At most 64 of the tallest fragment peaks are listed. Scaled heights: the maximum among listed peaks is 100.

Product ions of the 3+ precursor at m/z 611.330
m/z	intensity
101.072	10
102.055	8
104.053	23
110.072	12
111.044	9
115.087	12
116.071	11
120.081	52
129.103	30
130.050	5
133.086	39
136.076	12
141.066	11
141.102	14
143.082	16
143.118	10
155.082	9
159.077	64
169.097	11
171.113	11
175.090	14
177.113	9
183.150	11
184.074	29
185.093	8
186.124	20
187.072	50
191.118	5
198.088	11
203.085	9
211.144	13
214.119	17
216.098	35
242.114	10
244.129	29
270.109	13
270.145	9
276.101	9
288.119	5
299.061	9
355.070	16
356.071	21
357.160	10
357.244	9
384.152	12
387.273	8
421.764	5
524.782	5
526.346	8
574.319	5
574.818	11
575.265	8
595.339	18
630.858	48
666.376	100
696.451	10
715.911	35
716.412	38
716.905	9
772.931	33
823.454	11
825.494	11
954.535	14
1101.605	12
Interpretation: DATNVAAAFEEAVRRVL
Certainty: high
Elemental formula: C79H130N24O26
Theoretical neutral mass: 1830.9588 Da
Cleavages seen: 9 of 16
Protein: Ras-related protein Rab-9A (RAB9A, P51151)
Protein's organism: Homo sapiens
Order not fixed by the main ion series: D1-A2, A8-E10, A12-R14, R15-L17
Peaks accounted for: 102.055 immonium E, 115.087 internal AA-CO, 120.081 immonium F, 143.082 internal AA, 143.118 internal VA-CO, 159.077 a2, 171.113 internal VA, 186.124 internal NV-CO, 187.072 b2, 198.088 internal TN-H2O, 214.119 internal NV, 216.098 internal TN, 270.109 b3-H2O, 288.119 b3, 357.244 y6^2, 384.152 b4-H2O, 387.273 y3, 421.764 y7^2, 526.346 y4-NH3, 595.339 y10^2, 630.858 y11^2, 666.376 y12^2, 696.451 y6-NH3, 715.911 y13^2, 716.412 y13^2 iso1, 772.931 y14^2, 823.454 y15^2, 825.494 y7-NH3, 954.535 y8-NH3, 1101.605 y9-NH3

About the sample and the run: Sample species: Homo sapiens. The sample: strain: EBV-transformed B-lymphoblastoid cell line; material: cells; medium: RPMI with 10% fetal calf serum; extract: HLA-DQ bound peptides, anti-DQ affinity purification and acid elution; method: nano-LC C18, Q Exactive data-dependent acquisition, positive mode. How were the ions fragmented? By HCD.